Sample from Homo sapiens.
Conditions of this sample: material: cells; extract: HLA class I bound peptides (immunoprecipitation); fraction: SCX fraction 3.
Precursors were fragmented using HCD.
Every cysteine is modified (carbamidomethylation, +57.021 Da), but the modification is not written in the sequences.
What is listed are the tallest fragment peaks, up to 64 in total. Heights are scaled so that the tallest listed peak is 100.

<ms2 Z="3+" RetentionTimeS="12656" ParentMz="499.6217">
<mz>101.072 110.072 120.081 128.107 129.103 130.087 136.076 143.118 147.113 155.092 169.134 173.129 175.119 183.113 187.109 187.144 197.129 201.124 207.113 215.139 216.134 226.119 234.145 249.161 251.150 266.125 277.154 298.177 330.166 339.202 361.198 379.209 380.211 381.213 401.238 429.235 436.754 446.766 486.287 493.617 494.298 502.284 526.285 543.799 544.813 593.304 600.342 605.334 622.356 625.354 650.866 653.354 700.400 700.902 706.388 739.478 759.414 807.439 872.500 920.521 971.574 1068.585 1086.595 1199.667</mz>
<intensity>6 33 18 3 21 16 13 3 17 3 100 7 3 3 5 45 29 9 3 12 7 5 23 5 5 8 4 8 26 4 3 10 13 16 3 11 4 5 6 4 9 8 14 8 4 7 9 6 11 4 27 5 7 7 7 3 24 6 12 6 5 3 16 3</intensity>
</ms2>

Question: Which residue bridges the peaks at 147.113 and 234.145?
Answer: The distance between the peaks is 87.032, which fits the residue mass of serine (S), 87.032.

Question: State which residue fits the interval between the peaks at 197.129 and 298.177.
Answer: Peak-to-peak difference 101.048; matches threonine (T), residue mass 101.048.

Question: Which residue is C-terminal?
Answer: Lysine [K].

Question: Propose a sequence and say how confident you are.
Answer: PVTLDVLHQIFSK
P(correct): 0.99
Next best: nothing close

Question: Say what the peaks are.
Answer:
| m/z | ion |
|---|---|
| 147.113 | y(1) |
| 234.145 | y(2) |
| 381.213 | y(3) |
| 494.298 | y(4) |
| 622.356 | y(5) |
| 759.414 | y(6) |
| 380.211 | y(6)^2 |
| 872.500 | y(7) |
| 436.754 | y(7)^2 |
| 971.574 | y(8) |
| 486.287 | y(8)^2 |
| 1086.595 | y(9) |
| 543.799 | y(9)^2 |
| 600.342 | y(10)^2 |
| 650.866 | y(11)^2 |
| 700.400 | y(12)^2 |
| 197.129 | b(2) |
| 298.177 | b(3) |
| 526.285 | b(5) |
| 625.354 | b(6) |
| 502.284 | b(9)^2 |
| 129.103 | y(1)-18 |
| 130.087 | y(1)-17 |
| 216.134 | y(2)-18 |
| 605.334 | y(5)-17 |
| 1068.585 | y(9)-18 |
| 169.134 | a(2) |
| 493.617 | prec-18^3 |
| 173.129 | int. VT-28 |
| 183.113 | int. VT-18 |
| 187.144 | int. TL-28 |
| 201.124 | int. VT |
| 215.139 | int. TL |
| 251.150 | int. LH |
| 266.125 | int. HQ |
| 330.166 | int. TLD |
| 379.209 | int. LHQ |
| 429.235 | int. VTLD |
| 101.072 | Imm-Q |
| 110.072 | Imm-H |
| 120.081 | Imm-F |
| 700.902 | y(12)^2 M+1 |